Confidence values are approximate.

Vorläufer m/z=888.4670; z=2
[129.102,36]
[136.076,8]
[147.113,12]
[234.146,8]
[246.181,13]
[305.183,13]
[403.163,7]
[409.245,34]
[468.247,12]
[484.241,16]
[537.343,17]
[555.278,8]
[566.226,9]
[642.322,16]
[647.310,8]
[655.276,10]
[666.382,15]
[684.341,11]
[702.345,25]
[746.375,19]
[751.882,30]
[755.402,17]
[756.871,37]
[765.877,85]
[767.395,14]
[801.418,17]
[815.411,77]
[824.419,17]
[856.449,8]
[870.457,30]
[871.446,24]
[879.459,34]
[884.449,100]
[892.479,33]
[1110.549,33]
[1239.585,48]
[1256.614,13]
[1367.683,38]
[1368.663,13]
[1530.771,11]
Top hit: IERNEIEPEEKYVK, probability 99%
Monoisotopic mass: 1774.9101 Da | Precursor error: +5.2 ppm | Share of listed intensity explained: 74% | Cleavages seen: 9 of 13 | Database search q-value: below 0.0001 | Protein match: Conserved hypothetical archaeal protein (MMP1646, Q6LWR1) | Taxon: Methanococcus maripaludis
Fragment assignments:
147.113,y1
246.181,y2
409.245,y3
537.343,y4
666.382,y5
892.479,y7
767.395,y12²⁺
642.322,b5
755.402,b6
884.449,b7
1110.549,b9
1239.585,b10
1367.683,b11
684.341,b11²⁺
765.877,b12²⁺
815.411,b13²⁺
129.102,y1-H2O
756.871,b12-H2O²⁺
856.449,a7
879.459,prec-H2O²⁺
484.241,int(PEEK)
746.375,int(PEEKYV)
136.076,imm Y

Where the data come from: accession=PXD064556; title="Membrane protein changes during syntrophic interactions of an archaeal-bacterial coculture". Species listed for the study: Nitratidesulfovibrio vulgaris str. Hildenborough and Methanococcus maripaludis S2. Protein digestion was performed with trypsin. Mass spectrometer: Orbitrap Exploris 480. Fragmentation method: HCD.